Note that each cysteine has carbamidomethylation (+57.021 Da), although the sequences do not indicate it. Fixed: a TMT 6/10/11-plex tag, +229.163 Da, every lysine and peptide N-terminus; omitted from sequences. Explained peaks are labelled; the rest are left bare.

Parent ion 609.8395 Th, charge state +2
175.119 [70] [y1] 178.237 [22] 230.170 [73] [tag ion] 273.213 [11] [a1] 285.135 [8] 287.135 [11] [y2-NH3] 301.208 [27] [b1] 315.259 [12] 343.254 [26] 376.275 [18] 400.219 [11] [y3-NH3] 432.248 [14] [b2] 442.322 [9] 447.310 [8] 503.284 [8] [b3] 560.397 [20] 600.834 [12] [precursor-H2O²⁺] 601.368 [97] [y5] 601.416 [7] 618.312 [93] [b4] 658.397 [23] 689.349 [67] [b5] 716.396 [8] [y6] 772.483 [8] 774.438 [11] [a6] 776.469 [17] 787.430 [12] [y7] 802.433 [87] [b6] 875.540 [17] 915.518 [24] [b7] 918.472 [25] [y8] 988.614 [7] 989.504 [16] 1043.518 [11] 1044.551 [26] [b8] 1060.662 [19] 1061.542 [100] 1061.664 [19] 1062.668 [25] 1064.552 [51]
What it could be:
  AMADALLER - 0.99
Mass error: +0.3 ppm; Intensity explained: 61%; Bond coverage: 8 of 8; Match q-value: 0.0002; Species: Felis catus; Measured neutral mass: 1217.664 Da; Order not shown by the fragments: none

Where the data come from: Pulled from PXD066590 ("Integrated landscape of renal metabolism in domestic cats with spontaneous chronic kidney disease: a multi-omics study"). The sample was sourced from Felis catus. Sample conditions: material: kidney medulla. The sample was digested using trypsin. The peptides were measured on Orbitrap Fusion Lumos.